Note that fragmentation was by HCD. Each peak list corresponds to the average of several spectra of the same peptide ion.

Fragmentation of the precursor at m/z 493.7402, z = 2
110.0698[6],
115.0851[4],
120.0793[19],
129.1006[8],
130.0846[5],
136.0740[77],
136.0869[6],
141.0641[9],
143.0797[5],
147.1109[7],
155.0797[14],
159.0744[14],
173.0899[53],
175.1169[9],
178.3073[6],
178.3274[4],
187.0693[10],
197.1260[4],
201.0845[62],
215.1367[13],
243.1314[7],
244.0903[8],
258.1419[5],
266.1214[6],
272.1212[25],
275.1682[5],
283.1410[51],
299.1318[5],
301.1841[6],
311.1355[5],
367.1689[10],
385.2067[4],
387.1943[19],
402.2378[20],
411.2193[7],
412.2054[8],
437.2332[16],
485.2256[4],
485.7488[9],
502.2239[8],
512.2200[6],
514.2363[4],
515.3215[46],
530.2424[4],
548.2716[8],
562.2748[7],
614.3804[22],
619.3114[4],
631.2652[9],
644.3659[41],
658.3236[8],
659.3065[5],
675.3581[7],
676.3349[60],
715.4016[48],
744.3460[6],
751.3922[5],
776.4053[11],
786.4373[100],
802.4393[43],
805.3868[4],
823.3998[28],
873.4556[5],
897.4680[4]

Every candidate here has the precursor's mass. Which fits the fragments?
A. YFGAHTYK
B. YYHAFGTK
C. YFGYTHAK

The answer is A, YFGAHTYK. How many b and y ions does each candidate match? 8 for A, 3 for B and 6 for C.

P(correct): 0.99
Assignments:
Imm-H	110.0698
Imm-F	120.0793
y1-18	129.1006
y1-17	130.0846
Imm-Y	136.0740
y1	147.1109
int(GAH)	266.1214
a2	283.1410
b2	311.1355
int(GAHT)	367.1689
y3	411.2193
y7^2+	412.2054
prec-17^2+	485.2256
y4	548.2716
y5	619.3114
y6-18	658.3236
y6	676.3349
y7-18	805.3868
y7	823.3998